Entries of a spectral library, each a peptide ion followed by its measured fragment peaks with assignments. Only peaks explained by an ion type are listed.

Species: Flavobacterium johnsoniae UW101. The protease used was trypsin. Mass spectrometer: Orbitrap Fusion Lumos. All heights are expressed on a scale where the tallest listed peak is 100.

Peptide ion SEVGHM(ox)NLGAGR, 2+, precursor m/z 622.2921
{175.118, 17} [y1]
{189.086, 13} [a2]
{195.086, 6} [int(GH)]
{217.081, 49} [b2]
{294.155, 8} [int(VGH)]
{316.149, 8} [b3]
{360.197, 20} [y4]
{404.213, 27} [y8-64^2+]
{432.723, 22} [y9-64^2+]
{436.212, 40} [y8^2+]
{464.723, 24} [y9^2+]
{473.282, 13} [y5]
{482.259, 19} [y10-64^2+]
{510.229, 14} [b5]
{514.256, 29} [y10^2+]
{587.323, 32} [y6]
{590.294, 100} [p-64^2+]
{613.289, 6} [p-18^2+]
{670.360, 67} [y7-64]
{734.359, 25} [y7]
{807.418, 18} [y8-64]
{864.438, 48} [y9-64]
{871.418, 10} [y8]
{928.434, 28} [y9]
{963.507, 11} [y10-64]
{964.510, 13} [y10-64 13C]
{1027.497, 10} [y10]
Chance of being right: 99%